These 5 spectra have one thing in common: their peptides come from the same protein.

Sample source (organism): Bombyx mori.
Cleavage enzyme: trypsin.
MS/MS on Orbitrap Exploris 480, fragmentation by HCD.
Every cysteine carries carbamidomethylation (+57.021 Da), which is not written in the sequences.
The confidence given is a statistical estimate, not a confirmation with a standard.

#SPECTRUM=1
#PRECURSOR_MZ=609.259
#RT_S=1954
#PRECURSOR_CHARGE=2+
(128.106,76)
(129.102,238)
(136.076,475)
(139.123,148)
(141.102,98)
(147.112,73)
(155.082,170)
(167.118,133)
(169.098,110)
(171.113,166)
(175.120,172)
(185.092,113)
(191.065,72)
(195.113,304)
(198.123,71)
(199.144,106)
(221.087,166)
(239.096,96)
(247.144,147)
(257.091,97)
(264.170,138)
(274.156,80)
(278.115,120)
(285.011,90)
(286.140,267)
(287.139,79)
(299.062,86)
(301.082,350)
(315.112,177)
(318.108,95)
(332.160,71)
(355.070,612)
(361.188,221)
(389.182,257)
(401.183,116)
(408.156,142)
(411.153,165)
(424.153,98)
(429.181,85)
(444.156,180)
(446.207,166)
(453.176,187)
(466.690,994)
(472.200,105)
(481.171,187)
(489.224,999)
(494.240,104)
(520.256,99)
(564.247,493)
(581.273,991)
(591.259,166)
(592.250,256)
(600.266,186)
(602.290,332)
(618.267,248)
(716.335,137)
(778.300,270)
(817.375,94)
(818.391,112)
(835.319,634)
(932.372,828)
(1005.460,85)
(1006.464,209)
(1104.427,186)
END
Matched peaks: 171.113 b2, 175.120 y1, 286.140 b3, 315.112 int(PGC), 444.156 int(PGCE), 466.690 y8++, 472.200 y4-NH3, 489.224 y4, 618.267 y5, 778.300 y6, 835.319 y7, 932.372 y8, 1104.427 y10
Likeliest peptide: IGDPGCEPGCR
Confidence in the match: 0.99

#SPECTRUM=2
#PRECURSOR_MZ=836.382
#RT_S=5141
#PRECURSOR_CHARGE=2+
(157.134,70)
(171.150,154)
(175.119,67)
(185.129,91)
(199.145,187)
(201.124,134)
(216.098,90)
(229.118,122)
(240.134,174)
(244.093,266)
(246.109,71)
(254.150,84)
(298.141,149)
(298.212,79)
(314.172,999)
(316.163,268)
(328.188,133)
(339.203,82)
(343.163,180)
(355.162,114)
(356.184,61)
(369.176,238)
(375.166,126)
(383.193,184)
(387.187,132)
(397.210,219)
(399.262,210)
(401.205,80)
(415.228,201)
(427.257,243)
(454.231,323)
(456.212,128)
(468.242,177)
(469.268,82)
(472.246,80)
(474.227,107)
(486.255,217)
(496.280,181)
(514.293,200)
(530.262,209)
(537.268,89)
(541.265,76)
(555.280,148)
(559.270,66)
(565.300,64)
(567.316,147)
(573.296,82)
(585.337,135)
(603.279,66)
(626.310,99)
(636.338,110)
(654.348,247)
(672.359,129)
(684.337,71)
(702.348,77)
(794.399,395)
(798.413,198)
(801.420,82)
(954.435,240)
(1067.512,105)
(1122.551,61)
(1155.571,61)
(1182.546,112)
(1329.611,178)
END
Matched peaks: 175.119 y1, 216.098 a2, 244.093 b2, 343.163 b3, 626.310 y5, 794.399 y7, 954.435 y8, 1067.512 y9, 1182.546 y10, 1329.611 y11
Likeliest peptide: NEVFDLCPAPCPPR
Confidence in the match: 0.99

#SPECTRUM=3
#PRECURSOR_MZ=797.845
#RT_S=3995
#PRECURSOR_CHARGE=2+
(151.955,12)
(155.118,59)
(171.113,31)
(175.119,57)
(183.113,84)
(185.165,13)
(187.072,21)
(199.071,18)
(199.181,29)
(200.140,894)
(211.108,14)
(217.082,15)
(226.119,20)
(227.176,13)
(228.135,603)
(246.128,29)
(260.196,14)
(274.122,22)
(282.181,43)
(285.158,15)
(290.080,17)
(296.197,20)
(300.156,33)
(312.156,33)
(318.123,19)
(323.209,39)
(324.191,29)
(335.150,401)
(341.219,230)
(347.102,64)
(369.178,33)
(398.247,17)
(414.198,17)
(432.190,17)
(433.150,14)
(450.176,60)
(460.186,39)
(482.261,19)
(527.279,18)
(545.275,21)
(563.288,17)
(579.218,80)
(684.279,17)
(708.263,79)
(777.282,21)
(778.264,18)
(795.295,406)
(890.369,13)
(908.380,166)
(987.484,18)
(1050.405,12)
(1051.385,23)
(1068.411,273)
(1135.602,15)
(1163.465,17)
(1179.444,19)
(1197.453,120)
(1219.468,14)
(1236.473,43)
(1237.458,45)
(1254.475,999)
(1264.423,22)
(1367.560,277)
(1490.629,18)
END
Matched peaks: 171.113 int(IG), 175.119 y1, 187.072 int(GE), 199.071 int(SE-H2O), 199.181 int(LI-CO), 200.140 a2, 211.108 b2-NH3, 217.082 int(SE), 227.176 int(LI), 228.135 b2, 246.128 int(CI-CO), 274.122 int(CI), 290.080 int(EC), 300.156 int(IGE), 318.123 y2-NH3, 323.209 b3-H2O, 324.191 b3-NH3, 335.150 y2, 341.219 b3, 347.102 int(GEC), 433.150 y3-NH3, 450.176 y3, 460.186 int(IGEC), 527.279 b5, 579.218 y4, 684.279 y11++, 708.263 y5, 777.282 y6-H2O, 778.264 y6-NH3, 795.295 y6, 890.369 y7-H2O, 908.380 y7, 1050.405 y8-H2O, 1051.385 y8-NH3, 1068.411 y8, 1179.444 y9-H2O, 1197.453 y9, 1236.473 y10-H2O, 1237.458 y10-NH3, 1254.475 y10, 1367.560 y11
Likeliest peptide: NLIGECISEEDCR
Confidence in the match: 0.99

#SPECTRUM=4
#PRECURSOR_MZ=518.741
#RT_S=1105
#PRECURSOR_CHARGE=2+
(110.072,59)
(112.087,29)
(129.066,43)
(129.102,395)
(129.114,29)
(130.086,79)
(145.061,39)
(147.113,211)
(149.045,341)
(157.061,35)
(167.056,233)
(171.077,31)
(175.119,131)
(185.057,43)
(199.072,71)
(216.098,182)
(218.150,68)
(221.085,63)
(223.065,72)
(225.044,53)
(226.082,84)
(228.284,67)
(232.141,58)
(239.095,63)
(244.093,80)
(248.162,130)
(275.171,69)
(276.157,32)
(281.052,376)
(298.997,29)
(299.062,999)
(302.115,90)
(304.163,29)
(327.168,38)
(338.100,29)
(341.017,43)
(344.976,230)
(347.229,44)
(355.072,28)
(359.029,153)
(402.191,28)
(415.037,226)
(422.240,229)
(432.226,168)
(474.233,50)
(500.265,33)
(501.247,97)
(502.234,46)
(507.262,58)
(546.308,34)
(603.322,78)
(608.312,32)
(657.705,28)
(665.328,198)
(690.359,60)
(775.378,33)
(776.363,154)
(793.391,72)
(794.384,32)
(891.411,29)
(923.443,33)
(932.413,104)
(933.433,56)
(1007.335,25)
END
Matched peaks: 129.102 y1-H2O, 130.086 y1-NH3, 147.113 y1, 216.098 a2, 226.082 b2-H2O, 244.093 b2, 248.162 y2, 347.229 y3, 507.262 y4, 608.312 y5, 665.328 y6, 775.378 y7-H2O, 776.363 y7-NH3, 793.391 y7
Likeliest peptide: NEQGTCVTK
Confidence in the match: 0.99

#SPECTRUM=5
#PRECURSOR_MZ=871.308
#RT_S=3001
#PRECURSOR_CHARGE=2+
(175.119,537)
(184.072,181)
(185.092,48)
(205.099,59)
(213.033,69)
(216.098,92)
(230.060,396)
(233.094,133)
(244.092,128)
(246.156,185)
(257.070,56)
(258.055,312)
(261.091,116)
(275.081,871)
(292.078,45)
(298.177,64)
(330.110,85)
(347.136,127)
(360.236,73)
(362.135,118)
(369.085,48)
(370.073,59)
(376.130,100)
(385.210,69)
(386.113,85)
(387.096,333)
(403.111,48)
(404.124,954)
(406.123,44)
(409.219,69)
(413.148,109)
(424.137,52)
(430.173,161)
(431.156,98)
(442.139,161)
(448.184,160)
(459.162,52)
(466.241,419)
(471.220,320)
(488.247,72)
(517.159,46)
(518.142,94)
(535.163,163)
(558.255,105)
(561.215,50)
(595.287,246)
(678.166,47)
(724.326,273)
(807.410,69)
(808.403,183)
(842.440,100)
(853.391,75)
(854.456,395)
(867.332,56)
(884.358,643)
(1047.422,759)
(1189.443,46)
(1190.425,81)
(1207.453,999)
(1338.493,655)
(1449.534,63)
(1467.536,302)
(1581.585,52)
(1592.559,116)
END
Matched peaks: 175.119 y1, 216.098 int(NE-CO), 233.094 int(EM-CO), 244.092 int(NE), 246.156 y2, 257.070 b2-H2O, 258.055 b2-NH3, 261.091 int(EM), 275.081 b2, 292.078 int(MC), 376.130 a3, 386.113 b3-H2O, 387.096 b3-NH3, 404.124 b3, 409.219 y3, 466.241 y4, 517.159 b4-H2O, 518.142 b4-NH3, 535.163 b4, 595.287 y5, 678.166 b5-NH3, 724.326 y6, 867.332 y7-NH3, 884.358 y7, 1047.422 y8, 1189.443 y9-H2O, 1190.425 y9-NH3, 1207.453 y9, 1338.493 y10, 1449.534 y11-H2O, 1467.536 y11, 1581.585 y12
Likeliest peptide: CNEMCYCEEGYAR
Confidence in the match: 0.99

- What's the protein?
  Zonadhesin-like (A0A8R2R4Q9).